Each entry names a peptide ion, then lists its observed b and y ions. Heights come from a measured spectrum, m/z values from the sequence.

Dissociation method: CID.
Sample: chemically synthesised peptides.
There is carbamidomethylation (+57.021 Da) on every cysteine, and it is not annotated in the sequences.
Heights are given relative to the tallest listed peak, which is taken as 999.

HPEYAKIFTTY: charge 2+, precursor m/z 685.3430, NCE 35
235.119 282 b2
283.129 88 y2
364.162 17 b3
384.177 41 y3
420.224 3 b7 2+
422.234 5 y7 2+
493.758 14 b8 2+
527.225 39 b4
531.245 36 y4
544.282 29 b9 2+
568.287 140 y9 2+
594.806 180 b10 2+
598.262 93 b5
616.814 999 y10 2+
644.329 32 y5
726.357 30 b6
772.424 33 y6
839.441 41 b7
843.461 43 y7
986.509 76 b8
1006.524 213 y8
1087.557 37 b9
1135.567 297 y9
1188.605 11 b10
1232.620 132 y10

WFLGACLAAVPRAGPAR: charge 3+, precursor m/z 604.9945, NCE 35
172.108 1 y3 2+
175.119 7 y1
236.137 3 y5 2+
246.156 7 y2
314.188 8 y6 2+
334.155 192 b2
343.209 10 y3
362.714 55 y7 2+
400.230 14 y4
412.248 85 y8 2+
447.239 120 b3
471.267 24 y5
483.286 85 y10 2+
504.261 37 b4
539.828 82 y11 2+
575.298 69 b5
619.843 149 y12 2+
627.369 11 y6
655.362 147 y13 2+
671.858 26 b12 2+
683.872 635 y14 2+
707.377 42 b13 2+
724.421 26 y7
735.328 23 b6
740.414 999 y15 2+
784.414 16 b15 2+
813.948 124 y16 2+
819.932 11 b16 2+
823.490 14 y8
848.412 14 b7
894.527 6 y9
919.449 22 b8
965.564 11 y10
990.487 30 b9
1078.648 2 y11
1089.555 10 b10
1186.608 1 b11
1238.679 1 y12

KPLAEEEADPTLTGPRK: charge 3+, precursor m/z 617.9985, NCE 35
205.642 1 b4 2+
226.155 17 b2
270.163 5 b5 2+
279.672 10 y5 2+
303.214 3 y2
334.684 5 b6 2+
336.214 31 y6 2+
339.239 45 b3
386.737 13 y7 2+
399.206 8 b7 2+
400.267 37 y3
410.276 28 b4
435.264 999 y8 2+
457.288 167 y4
492.238 26 b9 2+
492.777 40 y9 2+
528.296 70 y10 2+
539.319 25 b5
558.336 321 y5
591.288 51 b11 2+
592.817 42 y11 2+
647.830 15 b12 2+
657.338 39 y12 2+
668.361 26 b6
671.420 169 y6
698.354 43 b13 2+
721.860 73 y13 2+
726.864 6 b14 2+
757.378 167 y14 2+
772.468 61 y7
797.404 51 b7
813.920 187 y15 2+
853.441 107 b16 2+
862.447 518 y16 2+
868.441 46 b8
869.520 184 y8
983.468 596 b9
984.547 240 y9
1055.584 9 y10
1080.521 1 b10
1181.568 31 b11
1184.627 3 y11
1294.652 8 b12
1313.670 1 y12
1442.712 1 y13

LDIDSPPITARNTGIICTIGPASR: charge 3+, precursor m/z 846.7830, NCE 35
244.135 1 y5 2+
262.151 2 y2
333.188 1 y3
342.202 17 b3
351.201 2 y7 2+
430.241 77 y4
431.216 66 y8 2+
457.229 39 b4
487.262 180 y5
544.261 77 b5
544.300 77 y10 2+
590.322 3 b11 2+
600.346 54 y6
623.335 16 y12 2+
641.314 19 b6
647.344 10 b12 2+
680.356 6 y13 2+
697.867 13 b13 2+
701.394 71 y7
726.378 29 b14 2+
738.367 12 b7
758.407 47 y14 2+
782.920 132 b15 2+
793.925 35 y15 2+
839.462 7 b16 2+
851.451 3 b8
861.425 149 y8
900.991 17 y17 2+
919.477 35 b17 2+
949.517 133 y18 2+
952.499 24 b9
970.001 48 b18 2+
974.509 112 y9
998.044 999 y19 2+
1023.536 13 b10
1026.543 109 b19 2+
1041.560 395 y20 2+
1055.054 111 b20 2+
1087.593 18 y10
1099.073 427 y21 2+
1103.580 9 b21 2+
1139.099 8 b22 2+
1144.614 23 y11
1155.615 127 y22 2+
1179.637 5 b11
1182.615 5 b23 2+
1213.129 34 y23 2+
1245.662 4 y12
1293.680 4 b12
1359.705 4 y13
1394.727 3 b13
1451.749 3 b14
1515.806 2 y14
1564.833 17 b15
1677.917 6 b16

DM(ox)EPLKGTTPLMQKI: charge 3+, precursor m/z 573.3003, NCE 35
194.631 2 y3 2+
260.152 84 y4 2+
260.197 84 y2
263.070 109 b2
316.694 33 y5 2+
365.676 831 b6 2+
388.255 75 y3
392.112 124 b3
444.710 75 b8 2+
466.268 26 y8 2+
489.165 29 b4
494.778 999 y9 2+
495.234 999 b9 2+
519.296 215 y4
543.760 67 b10 2+
558.826 72 y10 2+
600.302 88 b11 2+
602.249 95 b5
615.368 28 y11 2+
632.380 142 y5
663.894 429 y12 2+
728.416 463 y13 2+
729.433 918 y6
729.852 918 b13 2+
730.344 421 b6
787.365 64 b7
793.899 115 b14 2+
830.480 125 y7
888.413 79 b8
931.528 12 y8
988.550 23 y9
989.461 273 b9
1086.514 1 b10
1116.645 1 y10
1199.598 11 b11
1330.638 7 b12
1458.697 3 b13

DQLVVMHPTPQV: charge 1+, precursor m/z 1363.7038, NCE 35
444.245 44 y4
456.245 65 b4
541.298 134 y5
555.314 122 b5
678.357 184 y6
686.354 188 b6
809.397 199 y7
823.413 999 b7
908.466 167 y8
920.466 80 b8
1007.534 77 y9
1021.514 520 b9
1118.566 11 b10
1120.618 62 y10
1246.625 276 b11
1248.677 348 y11

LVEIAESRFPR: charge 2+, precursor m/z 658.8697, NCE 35
213.160 201 b2
272.172 208 y2
331.690 460 y5 2+
342.202 387 b3
396.212 45 y6 2+
419.240 380 y3
431.730 73 y7 2+
449.753 10 b8 2+
455.286 107 b4
488.272 999 y8 2+
523.287 19 b9 2+
526.324 105 b5
552.793 380 y9 2+
575.341 49 y4
602.328 450 y10 2+
662.373 19 y5
742.398 28 b7
791.416 98 y6
862.453 178 y7
898.499 380 b8
975.537 74 y8
1045.568 336 b9
1104.580 78 y9
1142.620 151 b10
1203.648 2 y10

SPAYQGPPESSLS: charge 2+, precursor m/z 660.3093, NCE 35
219.134 108 y2
256.129 79 b3
306.166 70 y3
393.198 176 y4
419.193 388 b4
522.241 39 y5
547.251 987 b5
604.273 407 b6
619.293 101 y6
701.325 26 b7
716.346 422 y7
773.368 999 y8
798.378 46 b8
901.426 696 y9
927.421 499 b9
1014.453 286 b10
1064.490 143 y10
1101.485 823 b11
1135.527 25 y11
1214.569 20 b12

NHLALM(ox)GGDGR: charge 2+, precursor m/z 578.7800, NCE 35
175.119 10 y1
232.140 287 y2
252.109 489 b2
275.161 1 b5 2+
304.626 6 y6 2+
347.167 136 y3
361.169 5 y7 2+
365.193 493 b3
377.189 9 b7 2+
396.687 3 y8 2+
404.189 37 y4
436.230 196 b4
453.229 15 y9 2+
461.210 224 y5
463.213 6 b9 2+
521.759 252 y10 2+
549.314 176 b5
608.246 245 y6
696.350 148 b6
721.330 425 y7
753.371 31 b7
792.367 999 y8
810.393 20 b8
905.451 836 y9
925.420 364 b9
982.441 24 b10
1042.510 2 y10

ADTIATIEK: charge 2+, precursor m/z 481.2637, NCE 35
147.113 3 y1
187.071 20 b2
276.155 6 y2
288.119 20 b3
337.708 2 y6 2+
388.232 28 y7 2+
389.239 6 y3
401.203 29 b4
445.745 2 y8 2+
472.240 999 b5
490.287 31 y4
561.324 155 y5
573.288 4 b6
674.408 33 y6
686.372 4 b7
775.456 64 y7
815.415 8 b8
890.483 2 y8

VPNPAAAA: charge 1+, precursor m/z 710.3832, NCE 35
232.129 7 y3
303.166 6 y4
311.171 222 b3
400.219 498 y5
408.224 103 b4
479.261 223 b5
514.262 121 y6
550.298 749 b6
611.315 171 y7
621.336 999 b7

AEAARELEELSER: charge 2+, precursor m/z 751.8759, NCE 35
272.124 15 b3
304.162 14 y2
343.161 8 b4
371.198 1 b7 2+
391.194 43 y3
435.719 3 b8 2+
438.227 3 y7 2+
499.262 43 b5
500.241 14 b9 2+
504.278 237 y4
580.799 14 y9 2+
600.299 30 b11 2+
616.318 36 y10 2+
628.305 49 b6
633.320 246 y5
651.836 999 y11 2+
664.820 2 b12 2+
716.357 13 y12 2+
741.389 34 b7
762.363 72 y6
870.432 250 b8
875.447 126 y7
999.474 274 b9
1004.490 139 y8
1112.558 121 b10
1160.591 2 y9
1199.590 39 b11
1231.628 1 y10
1302.665 1 y11
1328.633 149 b12